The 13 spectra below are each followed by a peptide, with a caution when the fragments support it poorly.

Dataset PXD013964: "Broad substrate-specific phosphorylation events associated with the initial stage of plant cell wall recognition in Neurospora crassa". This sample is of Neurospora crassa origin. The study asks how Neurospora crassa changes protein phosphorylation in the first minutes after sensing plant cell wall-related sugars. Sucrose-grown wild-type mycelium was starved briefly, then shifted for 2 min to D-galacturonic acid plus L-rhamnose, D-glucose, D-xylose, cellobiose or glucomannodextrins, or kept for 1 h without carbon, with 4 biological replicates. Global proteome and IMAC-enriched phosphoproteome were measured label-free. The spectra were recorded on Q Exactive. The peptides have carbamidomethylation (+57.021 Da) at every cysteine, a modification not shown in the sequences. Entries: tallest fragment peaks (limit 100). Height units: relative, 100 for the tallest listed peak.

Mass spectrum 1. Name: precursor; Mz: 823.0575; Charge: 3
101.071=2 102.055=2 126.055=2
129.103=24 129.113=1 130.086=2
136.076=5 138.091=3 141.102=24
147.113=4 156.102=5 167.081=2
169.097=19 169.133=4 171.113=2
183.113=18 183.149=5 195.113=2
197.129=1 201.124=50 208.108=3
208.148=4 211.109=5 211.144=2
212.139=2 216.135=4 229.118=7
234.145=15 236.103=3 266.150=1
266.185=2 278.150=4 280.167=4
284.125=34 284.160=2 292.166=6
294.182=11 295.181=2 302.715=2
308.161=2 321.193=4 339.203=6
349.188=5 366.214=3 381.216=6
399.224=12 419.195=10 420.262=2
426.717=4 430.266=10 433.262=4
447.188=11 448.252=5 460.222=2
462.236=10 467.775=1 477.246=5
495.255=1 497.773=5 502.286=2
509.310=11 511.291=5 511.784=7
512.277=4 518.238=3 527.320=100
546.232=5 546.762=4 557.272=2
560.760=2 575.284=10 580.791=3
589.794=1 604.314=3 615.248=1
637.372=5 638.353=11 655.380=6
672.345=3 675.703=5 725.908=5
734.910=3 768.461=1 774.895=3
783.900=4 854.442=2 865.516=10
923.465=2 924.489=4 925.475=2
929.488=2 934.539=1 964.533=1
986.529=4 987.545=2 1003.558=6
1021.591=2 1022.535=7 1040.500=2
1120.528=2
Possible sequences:
1. EVPADYKPPT(ph)AVSS(ph)PIQPPVSK: leaning
2. EVPADYKPPTAVS(ph)S(ph)PIQPPVSK: doubtful
3. EVPADYKPPT(ph)AVS(ph)SPIQPPVSK: doubtful
Annotation (best match): 527.320 y5, 201.124 a2, 284.125 internal PAD, 141.102 internal PA-CO, 129.103 y1-H2O, 169.097 internal PA, 234.145 y2, 638.353 y6-NH3, 294.182 internal PPV, 447.188 internal PADY, 509.310 y5-H2O, 430.266 y4, 575.284 internal PADYK, 865.516 y8, 229.118 b2, 381.216 internal PPVS, 292.166 internal YK, 339.203 internal PIQ, 655.380 y6, 546.232 internal PPT(ph)AV, 136.076 imm. Y, 183.149 internal PI-CO, 211.109 b2-H2O, 637.372 y6-H2O, 511.291 y10-H3PO4 2+, 147.113 y1, 783.900 y15-H3PO4 2+, 169.133 internal VP-CO, 216.135 y2-H2O, 433.262 y8 2+, 672.345 internal PADYKP, 195.113 internal PP, 102.055 a1, 101.071 imm. Q, 284.160 internal PVS, 929.488 y17-H3PO4 2+, 211.144 internal PI, 295.181 internal PPV isotope, 308.161 b3-H2O, 130.086 y1-NH3, 171.113 internal AV, 467.775 y9-H3PO4 2+, 197.129 internal VP, 266.150 internal PVS-H2O, 768.461 y7, 934.539 y9-H3PO4

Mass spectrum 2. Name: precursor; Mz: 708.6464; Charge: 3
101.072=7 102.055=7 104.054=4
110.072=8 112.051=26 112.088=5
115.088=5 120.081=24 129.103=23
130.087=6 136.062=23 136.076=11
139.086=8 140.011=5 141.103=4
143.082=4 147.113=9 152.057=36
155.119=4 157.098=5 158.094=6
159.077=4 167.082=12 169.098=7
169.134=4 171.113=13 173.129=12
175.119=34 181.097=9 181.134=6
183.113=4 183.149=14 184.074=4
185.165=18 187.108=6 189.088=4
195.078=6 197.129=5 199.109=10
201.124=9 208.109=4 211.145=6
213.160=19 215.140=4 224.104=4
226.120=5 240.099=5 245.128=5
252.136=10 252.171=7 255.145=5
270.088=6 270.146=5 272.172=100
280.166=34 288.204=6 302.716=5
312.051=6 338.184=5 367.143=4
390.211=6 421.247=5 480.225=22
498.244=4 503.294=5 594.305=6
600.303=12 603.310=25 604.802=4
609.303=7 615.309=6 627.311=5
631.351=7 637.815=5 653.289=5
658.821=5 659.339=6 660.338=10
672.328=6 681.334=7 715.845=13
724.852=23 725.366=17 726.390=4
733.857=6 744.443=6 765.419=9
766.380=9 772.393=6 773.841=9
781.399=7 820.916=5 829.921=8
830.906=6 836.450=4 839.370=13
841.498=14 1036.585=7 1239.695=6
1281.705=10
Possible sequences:
1. ISS(ph)PLSSS(ph)PIRPFDSMSR: fairly confident
2. IS(ph)SPLSSS(ph)PIRPFDSMSR: doubtful
Explained intensity: 25%
Bond coverage: 7 of 17
Annotation (best match): 175.119 y1, 603.310 y10 2+, 120.081 imm. F, 724.852 y13-H3PO4 2+, 480.225 y4, 725.366 y13-H3PO4 2+ isotope, 839.370 y7, 173.129 a2, 201.124 b2, 773.841 y13 2+, 829.921 y15-H3PO4 2+, 681.334 y12-H3PO4 2+, 781.399 y14-H3PO4 2+, 158.094 y1-NH3, 112.088 imm. R-NH3, 270.146 b3-H3PO4, 637.815 y11-H3PO4 2+, 726.390 internal PIRPFD, 104.054 imm. M, 498.244 y8 2+, 183.113 b2-H2O

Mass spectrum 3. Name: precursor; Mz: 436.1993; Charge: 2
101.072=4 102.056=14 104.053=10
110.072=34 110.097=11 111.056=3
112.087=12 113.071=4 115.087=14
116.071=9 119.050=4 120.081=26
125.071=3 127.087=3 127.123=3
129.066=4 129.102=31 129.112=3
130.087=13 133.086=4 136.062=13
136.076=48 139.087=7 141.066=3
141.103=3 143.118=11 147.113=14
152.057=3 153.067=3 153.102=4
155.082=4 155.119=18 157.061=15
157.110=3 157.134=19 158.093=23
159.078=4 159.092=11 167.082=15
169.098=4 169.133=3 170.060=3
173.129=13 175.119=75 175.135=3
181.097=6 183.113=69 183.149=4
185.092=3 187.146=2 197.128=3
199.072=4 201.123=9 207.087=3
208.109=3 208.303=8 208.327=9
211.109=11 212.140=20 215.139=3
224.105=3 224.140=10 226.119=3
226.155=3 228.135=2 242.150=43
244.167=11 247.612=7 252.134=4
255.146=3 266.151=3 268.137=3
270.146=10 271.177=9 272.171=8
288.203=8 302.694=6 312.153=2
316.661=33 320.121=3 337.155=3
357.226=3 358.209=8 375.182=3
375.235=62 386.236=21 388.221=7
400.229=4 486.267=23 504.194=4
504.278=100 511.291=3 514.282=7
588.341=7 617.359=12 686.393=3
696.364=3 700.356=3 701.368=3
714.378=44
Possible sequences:
1. SS(ph)LESLR: leaning
2. S(ph)SLESLR: doubtful
Annotation (best match): 504.278 y4, 175.119 y1, 375.235 y3, 486.267 y4-H2O, 158.093 y1-NH3, 157.061 b2-H3PO4, 102.056 imm. E, 112.087 imm. R-NH3, 617.359 y5, 270.146 b3-H3PO4, 271.177 y2-NH3, 358.209 y3-NH3, 288.203 y2, 129.112 imm. R, 357.226 y3-H2O, 157.110 y1-H2O

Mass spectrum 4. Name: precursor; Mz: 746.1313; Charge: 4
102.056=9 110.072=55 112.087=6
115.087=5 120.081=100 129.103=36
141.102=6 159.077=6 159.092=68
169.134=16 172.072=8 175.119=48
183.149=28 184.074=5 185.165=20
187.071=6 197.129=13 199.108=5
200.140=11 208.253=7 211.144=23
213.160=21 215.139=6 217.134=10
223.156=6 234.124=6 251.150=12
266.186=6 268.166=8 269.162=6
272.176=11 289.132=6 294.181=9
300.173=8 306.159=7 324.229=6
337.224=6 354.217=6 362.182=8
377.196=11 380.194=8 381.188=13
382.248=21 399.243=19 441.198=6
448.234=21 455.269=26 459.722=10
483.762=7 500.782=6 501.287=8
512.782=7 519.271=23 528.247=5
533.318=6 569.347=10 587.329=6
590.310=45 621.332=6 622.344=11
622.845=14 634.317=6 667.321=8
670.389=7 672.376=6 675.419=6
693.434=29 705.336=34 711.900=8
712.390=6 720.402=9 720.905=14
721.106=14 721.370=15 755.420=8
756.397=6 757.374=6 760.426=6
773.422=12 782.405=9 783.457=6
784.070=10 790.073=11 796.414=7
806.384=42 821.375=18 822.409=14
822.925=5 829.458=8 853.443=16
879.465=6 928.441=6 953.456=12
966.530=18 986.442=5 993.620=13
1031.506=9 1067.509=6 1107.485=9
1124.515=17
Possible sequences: none found

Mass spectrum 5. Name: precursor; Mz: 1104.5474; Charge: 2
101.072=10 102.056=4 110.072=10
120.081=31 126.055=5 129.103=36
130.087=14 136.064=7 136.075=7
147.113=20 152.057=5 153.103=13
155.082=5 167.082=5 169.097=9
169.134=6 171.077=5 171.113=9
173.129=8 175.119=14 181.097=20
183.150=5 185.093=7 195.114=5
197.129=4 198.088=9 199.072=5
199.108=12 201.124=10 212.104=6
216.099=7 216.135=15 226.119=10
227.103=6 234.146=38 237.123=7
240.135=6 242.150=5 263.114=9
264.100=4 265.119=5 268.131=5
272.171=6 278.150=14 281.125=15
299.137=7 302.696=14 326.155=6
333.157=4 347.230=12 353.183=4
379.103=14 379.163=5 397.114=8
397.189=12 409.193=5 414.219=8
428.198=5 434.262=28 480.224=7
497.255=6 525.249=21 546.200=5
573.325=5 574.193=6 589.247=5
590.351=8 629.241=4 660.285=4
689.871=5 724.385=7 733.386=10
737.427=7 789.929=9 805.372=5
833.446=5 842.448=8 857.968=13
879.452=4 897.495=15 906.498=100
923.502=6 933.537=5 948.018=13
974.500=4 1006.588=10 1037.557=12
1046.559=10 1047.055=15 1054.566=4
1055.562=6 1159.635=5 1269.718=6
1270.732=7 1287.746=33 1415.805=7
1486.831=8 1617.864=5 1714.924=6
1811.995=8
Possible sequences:
1. QST(ph)PPMAQPTRPVFGVSLSK: confident
Explained intensity: 63%
Bond coverage: 14 of 19
Annotation: 906.498 y17 2+, 234.146 y2, 129.103 y1-H2O, 1287.746 y12, 120.081 imm. F, 434.262 y4, 525.249 internal PPMAQ, 147.113 y1, 181.097 internal PT-H2O, 897.495 y17-H2O 2+, 216.135 y2-H2O, 130.087 y1-NH3, 379.103 b3-H2O, 857.968 y16 2+, 948.018 y18-H3PO4 2+, 347.230 y3, 397.189 internal PPMA, 199.108 internal PT, 226.119 internal QP, 201.124 internal SL, 101.072 a1, 171.113 internal PT-CO, 198.088 b2-H2O, 1486.831 y14, 1811.995 y17, 397.114 b3, 173.129 internal SL-CO, 590.351 y6, 1415.805 y13, 737.427 y7, 216.099 b2, 1270.732 y12-NH3, 299.137 b3-H3PO4, 1714.924 y16, 326.155 internal PPM, 1055.562 precursor-H3PO4 2+, 1269.718 y12-H2O, 169.134 internal PV-CO, 574.193 b5-NH3, 933.537 y9, 428.198 internal PMAQ, 573.325 y6-NH3, 195.114 internal PP, 1617.864 y15, 199.072 b2-NH3, 197.129 internal PV

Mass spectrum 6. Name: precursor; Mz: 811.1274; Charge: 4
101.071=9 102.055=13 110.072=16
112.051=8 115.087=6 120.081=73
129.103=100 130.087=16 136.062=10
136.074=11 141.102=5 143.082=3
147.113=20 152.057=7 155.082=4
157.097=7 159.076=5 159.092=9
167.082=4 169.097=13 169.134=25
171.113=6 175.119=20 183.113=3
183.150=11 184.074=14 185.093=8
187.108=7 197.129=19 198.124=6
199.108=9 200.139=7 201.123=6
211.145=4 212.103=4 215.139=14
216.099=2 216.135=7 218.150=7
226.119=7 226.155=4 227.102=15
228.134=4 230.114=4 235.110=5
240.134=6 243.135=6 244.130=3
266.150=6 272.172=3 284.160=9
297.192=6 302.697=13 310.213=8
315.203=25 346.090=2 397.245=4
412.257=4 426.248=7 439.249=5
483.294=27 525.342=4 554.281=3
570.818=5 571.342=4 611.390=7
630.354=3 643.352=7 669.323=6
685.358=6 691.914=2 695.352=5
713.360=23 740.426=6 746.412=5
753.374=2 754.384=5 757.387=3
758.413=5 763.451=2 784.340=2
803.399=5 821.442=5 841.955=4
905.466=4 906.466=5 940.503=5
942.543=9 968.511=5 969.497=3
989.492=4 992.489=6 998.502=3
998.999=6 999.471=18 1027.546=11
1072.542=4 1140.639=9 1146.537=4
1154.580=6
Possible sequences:
1. KSPVLEDDDFES(ph)DADDKILSEAEKPAPAK as its M+2 isotope: confident
Explained intensity: 50%
Bond coverage: 16 of 28
Annotation: 129.103 y1-H2O, 120.081 imm. F, 483.294 y5, 315.203 y3, 147.113 y1, 999.471 b9, 130.087 y1-NH3, 102.055 imm. E, 1027.546 y10, 284.160 internal SPV, 1140.639 y11, 199.108 b2-NH3, 310.213 internal PVL, 611.390 y6, 200.139 y2-H2O, 218.150 y2, 216.135 b2, 157.097 b3 2+, 240.134 internal APA, 297.192 y3-H2O, 998.999 y19-H3PO4 2+ isotope, 740.426 y7, 198.124 b2-H2O, 201.123 y2-NH3, 266.150 internal PAP, 439.249 internal PVLE, 940.503 y9, 570.818 y11 2+, 841.955 y16 2+, 412.257 b4, 397.245 internal SPVL, 525.342 b5, 1146.537 b10, 554.281 internal PVLED, 998.502 y19-H3PO4 2+, 346.090 internal DDD

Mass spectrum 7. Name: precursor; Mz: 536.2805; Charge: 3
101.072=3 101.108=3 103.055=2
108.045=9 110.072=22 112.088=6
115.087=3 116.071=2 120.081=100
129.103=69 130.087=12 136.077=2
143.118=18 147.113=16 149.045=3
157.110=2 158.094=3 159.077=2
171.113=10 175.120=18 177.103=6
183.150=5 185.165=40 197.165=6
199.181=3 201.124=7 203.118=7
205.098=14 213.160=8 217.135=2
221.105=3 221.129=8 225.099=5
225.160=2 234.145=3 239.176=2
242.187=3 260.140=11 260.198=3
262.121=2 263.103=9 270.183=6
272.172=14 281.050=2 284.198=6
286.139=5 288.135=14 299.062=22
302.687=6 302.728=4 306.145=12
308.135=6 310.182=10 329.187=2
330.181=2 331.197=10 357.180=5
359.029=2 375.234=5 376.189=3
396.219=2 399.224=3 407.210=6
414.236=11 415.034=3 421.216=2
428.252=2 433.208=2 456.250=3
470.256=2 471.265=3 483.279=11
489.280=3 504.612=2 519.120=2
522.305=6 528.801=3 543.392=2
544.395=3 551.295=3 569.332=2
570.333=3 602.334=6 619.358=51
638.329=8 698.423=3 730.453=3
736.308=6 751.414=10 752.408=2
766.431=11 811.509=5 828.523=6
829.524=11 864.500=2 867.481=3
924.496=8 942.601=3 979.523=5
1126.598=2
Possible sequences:
1. VLGLFDLISHT(ph)PSK: fairly confident
2. VLGLFDLIS(ph)HTPSK: doubtful
Explained intensity: 44%
Bond coverage: 6 of 13
Annotation (best match): 120.081 imm. F, 129.103 y1-H2O, 185.165 a2, 110.072 imm. H, 147.113 y1, 130.087 y1-NH3, 414.236 y4-H3PO4, 751.414 y7-H3PO4, 331.197 y3, 213.160 b2, 638.329 y6-H3PO4, 270.183 b3, 284.198 internal LGL, 736.308 y6, 979.523 y9-H3PO4, 489.280 internal LFDL, 101.108 imm. K, 376.189 internal LFD, 234.145 y2, 551.295 y5-H3PO4, 242.187 a3, 1126.598 y10-H3PO4, 864.500 y8-H3PO4, 433.208 internal GLFD, 752.408 y7-H3PO4 isotope

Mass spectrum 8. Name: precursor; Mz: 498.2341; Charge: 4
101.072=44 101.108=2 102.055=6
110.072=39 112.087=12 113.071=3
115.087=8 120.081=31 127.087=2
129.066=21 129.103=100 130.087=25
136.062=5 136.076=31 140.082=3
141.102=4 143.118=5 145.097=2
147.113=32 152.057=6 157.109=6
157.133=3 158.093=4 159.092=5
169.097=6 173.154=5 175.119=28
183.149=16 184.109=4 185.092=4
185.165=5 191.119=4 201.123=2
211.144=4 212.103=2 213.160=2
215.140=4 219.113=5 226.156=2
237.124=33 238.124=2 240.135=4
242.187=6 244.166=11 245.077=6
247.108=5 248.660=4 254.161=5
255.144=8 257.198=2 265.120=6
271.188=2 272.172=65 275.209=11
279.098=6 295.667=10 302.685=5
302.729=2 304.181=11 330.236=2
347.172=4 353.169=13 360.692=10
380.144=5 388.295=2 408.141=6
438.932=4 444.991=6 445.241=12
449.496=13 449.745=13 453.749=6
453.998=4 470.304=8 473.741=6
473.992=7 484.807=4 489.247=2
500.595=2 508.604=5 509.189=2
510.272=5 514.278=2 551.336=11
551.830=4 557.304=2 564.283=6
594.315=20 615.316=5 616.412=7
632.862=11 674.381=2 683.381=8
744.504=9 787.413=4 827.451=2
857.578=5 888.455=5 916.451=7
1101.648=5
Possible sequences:
1. RRS(ph)RS(ph)PAALDRYEPR: confident
Explained intensity: 25%
Bond coverage: 7 of 14
Annotation: 272.172 y2, 136.076 imm. Y, 175.119 y1, 594.315 y10 2+, 353.169 b5-H3PO4 2+, 112.087 imm. R-NH3, 360.692 y5 2+, 255.144 y2-NH3, 473.992 precursor-H3PO4 4+ isotope, 102.055 imm. E, 564.283 y4, 157.109 b2 2+, 473.741 precursor-H3PO4 4+, 254.161 y2-H2O, 510.272 y8 2+, 158.093 y1-NH3, 240.135 internal PAA

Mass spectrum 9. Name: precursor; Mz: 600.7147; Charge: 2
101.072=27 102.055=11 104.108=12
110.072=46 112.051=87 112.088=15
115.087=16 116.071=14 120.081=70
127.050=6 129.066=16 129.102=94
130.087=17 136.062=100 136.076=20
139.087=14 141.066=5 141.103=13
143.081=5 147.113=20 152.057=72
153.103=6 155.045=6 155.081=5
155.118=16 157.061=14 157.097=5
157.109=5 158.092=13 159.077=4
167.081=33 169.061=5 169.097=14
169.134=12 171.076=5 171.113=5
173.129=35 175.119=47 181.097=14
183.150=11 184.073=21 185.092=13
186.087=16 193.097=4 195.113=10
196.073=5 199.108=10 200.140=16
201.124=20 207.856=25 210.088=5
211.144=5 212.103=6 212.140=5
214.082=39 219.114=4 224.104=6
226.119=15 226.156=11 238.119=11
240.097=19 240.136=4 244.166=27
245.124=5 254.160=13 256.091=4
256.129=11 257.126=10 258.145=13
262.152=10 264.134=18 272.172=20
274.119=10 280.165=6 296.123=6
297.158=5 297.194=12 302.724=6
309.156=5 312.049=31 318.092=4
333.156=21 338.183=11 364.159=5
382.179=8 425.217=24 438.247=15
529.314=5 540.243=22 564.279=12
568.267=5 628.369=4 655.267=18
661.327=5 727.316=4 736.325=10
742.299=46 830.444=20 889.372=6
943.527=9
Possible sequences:
1. SS(ph)GFSDDYSR: leaning
2. S(ph)SGFSDDYSR: doubtful
Annotation (best match): 120.081 imm. F, 175.119 y1, 742.299 y6, 214.082 b3-H3PO4, 425.217 y3, 540.243 y4, 136.076 imm. Y, 655.267 y5, 112.088 imm. R-NH3, 157.061 b2-H3PO4, 158.092 y1-NH3, 262.152 y2, 889.372 y7, 245.124 y2-NH3, 157.109 y1-H2O, 318.092 internal SDD

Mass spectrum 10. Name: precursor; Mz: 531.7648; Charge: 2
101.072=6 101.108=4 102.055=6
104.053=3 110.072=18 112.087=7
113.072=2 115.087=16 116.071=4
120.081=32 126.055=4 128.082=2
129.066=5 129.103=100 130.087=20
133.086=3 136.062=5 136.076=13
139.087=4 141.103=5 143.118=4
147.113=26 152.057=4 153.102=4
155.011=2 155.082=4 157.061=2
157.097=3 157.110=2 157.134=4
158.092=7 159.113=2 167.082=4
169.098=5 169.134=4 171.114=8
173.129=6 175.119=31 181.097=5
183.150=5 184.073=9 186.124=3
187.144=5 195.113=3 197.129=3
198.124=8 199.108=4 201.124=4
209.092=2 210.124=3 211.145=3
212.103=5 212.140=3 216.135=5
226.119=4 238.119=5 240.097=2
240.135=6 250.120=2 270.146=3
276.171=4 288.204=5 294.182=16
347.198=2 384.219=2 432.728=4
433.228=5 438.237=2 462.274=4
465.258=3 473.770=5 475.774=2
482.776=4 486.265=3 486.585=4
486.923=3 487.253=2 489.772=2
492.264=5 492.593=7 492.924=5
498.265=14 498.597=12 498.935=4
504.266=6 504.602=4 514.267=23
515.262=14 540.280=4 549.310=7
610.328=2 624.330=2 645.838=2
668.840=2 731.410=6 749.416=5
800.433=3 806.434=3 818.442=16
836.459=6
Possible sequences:
1. KSSISS(ph)VFK: leaning
2. KSSIS(ph)SVFK: doubtful
3. KSS(ph)ISSVFK: doubtful
Annotation (best match): 129.103 y1-H2O, 120.081 imm. F, 147.113 y1, 130.087 y1-NH3, 294.182 y2, 818.442 b8-H3PO4, 198.124 b2-H2O, 549.310 y5-H3PO4, 836.459 y8-H3PO4, 749.416 y7-H3PO4, 216.135 b2, 482.776 precursor-H3PO4 2+, 101.108 a1, 199.108 b2-NH3, 462.274 y4-H3PO4, 276.171 y2-H2O, 486.265 b5-NH3

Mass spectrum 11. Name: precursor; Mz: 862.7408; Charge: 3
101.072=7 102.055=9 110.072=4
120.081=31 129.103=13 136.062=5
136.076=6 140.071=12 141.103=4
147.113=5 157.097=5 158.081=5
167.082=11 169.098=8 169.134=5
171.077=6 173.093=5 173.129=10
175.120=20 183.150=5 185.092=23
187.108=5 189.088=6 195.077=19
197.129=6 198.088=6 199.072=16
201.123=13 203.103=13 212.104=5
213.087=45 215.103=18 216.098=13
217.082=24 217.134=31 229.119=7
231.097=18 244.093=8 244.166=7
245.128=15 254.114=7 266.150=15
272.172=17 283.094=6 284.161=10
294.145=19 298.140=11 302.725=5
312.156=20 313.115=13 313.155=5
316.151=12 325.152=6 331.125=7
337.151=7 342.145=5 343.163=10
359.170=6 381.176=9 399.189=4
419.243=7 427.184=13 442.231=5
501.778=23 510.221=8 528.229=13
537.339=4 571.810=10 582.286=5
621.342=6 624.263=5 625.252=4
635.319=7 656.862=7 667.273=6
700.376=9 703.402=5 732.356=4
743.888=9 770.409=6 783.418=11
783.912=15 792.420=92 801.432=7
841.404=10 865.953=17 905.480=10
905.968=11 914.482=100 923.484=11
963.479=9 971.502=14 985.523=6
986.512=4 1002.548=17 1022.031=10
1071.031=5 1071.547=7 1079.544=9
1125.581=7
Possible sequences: unassigned

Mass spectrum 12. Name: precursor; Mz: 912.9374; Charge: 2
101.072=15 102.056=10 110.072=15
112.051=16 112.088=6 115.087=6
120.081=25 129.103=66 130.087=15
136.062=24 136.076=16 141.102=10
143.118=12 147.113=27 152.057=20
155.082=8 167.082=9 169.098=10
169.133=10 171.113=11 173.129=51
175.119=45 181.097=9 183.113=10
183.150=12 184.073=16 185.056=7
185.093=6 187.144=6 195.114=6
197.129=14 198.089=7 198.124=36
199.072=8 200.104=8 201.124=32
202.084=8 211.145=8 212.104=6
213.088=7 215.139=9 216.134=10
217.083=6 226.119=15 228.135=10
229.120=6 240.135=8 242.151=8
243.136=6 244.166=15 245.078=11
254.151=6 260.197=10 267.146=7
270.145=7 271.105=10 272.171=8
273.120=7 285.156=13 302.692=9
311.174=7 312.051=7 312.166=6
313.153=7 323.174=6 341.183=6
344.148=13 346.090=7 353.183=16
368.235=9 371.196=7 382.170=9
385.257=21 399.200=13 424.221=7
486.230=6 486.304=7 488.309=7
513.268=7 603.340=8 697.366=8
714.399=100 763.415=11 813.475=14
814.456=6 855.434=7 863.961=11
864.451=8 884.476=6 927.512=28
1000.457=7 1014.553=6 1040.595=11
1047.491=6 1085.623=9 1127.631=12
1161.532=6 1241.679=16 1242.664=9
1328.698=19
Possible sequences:
1. SNS(ph)KSNSINVPMTPIR: fairly confident
Explained intensity: 31%
Bond coverage: 11 of 15
Annotation: 714.399 y6, 175.119 y1, 927.512 y8, 385.257 y3, 1328.698 y12, 1241.679 y11, 184.073 b2-H2O, 813.475 y7, 399.200 b4-H3PO4, 1127.631 y10, 763.415 y14-H3PO4 2+, 1040.595 y9, 863.961 precursor-H3PO4 2+, 271.105 b3-H3PO4, 368.235 y3-NH3, 1242.664 y11 isotope, 697.366 y6-NH3, 864.451 precursor-H3PO4 2+ isotope, 202.084 b2, 486.304 y4, 185.056 b2-NH3, 311.174 internal NVP, 486.230 b5-H3PO4, 112.088 imm. R-NH3

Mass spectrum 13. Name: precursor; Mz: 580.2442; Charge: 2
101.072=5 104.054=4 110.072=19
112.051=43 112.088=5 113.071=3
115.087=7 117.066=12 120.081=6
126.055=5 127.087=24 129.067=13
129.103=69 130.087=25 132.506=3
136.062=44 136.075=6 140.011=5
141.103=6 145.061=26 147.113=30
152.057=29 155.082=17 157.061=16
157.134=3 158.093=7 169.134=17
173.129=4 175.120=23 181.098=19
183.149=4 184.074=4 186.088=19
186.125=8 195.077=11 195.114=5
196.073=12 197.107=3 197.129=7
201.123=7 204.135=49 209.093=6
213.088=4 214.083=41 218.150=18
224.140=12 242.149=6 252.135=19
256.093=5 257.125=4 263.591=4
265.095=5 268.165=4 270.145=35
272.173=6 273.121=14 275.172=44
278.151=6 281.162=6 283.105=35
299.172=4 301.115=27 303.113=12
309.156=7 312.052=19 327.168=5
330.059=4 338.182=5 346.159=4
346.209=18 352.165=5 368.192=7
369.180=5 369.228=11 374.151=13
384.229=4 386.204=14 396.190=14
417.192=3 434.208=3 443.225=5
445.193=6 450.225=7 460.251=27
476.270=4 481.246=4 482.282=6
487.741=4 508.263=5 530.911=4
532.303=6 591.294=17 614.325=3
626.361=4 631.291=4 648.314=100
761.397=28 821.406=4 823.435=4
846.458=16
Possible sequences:
1. SGS(ph)SLGMNAAGK: fairly confident
2. SGSS(ph)LGMNAAGK: doubtful
Explained intensity: 42%
Bond coverage: 9 of 11
Annotation (best match): 648.314 y7, 129.103 y1-H2O, 204.135 y2, 275.172 y3, 214.083 b3-H3PO4, 147.113 y1, 761.397 y8, 460.251 y5, 301.115 b4-H3PO4, 145.061 b2, 130.087 y1-NH3, 346.209 y4, 591.294 y6, 374.151 internal GMNA, 117.066 a2, 303.113 internal GMN, 186.125 y2-H2O, 443.225 y5-NH3, 257.125 internal NAA, 631.291 y7-NH3, 104.054 imm. M, 487.741 y11-H3PO4 2+